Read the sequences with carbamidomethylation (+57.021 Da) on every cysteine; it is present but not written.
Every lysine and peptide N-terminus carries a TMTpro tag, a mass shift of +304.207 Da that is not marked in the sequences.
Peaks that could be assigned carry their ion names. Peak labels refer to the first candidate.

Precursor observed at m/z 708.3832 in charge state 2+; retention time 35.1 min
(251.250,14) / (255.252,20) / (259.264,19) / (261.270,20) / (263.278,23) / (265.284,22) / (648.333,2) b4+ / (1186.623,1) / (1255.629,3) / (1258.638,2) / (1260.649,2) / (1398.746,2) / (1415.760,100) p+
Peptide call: GGNDESTK
ID confidence: about even, 60%
Lower-ranked matches: something else, about even, 40%

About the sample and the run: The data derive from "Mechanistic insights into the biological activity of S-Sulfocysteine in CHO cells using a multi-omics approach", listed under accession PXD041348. Organism: Cricetulus griseus. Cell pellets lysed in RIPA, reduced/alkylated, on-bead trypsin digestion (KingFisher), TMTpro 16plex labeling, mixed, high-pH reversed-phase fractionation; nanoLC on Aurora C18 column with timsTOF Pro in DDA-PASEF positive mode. Conditions of this sample: run type: fraction series; strain: CHO-K1 GS; material: cells; extract: tryptic peptides, high pH reversed-phase fraction; fraction: fraction 1. Protease used: trypsin. The instrument in this experiment was timsTOF Pro.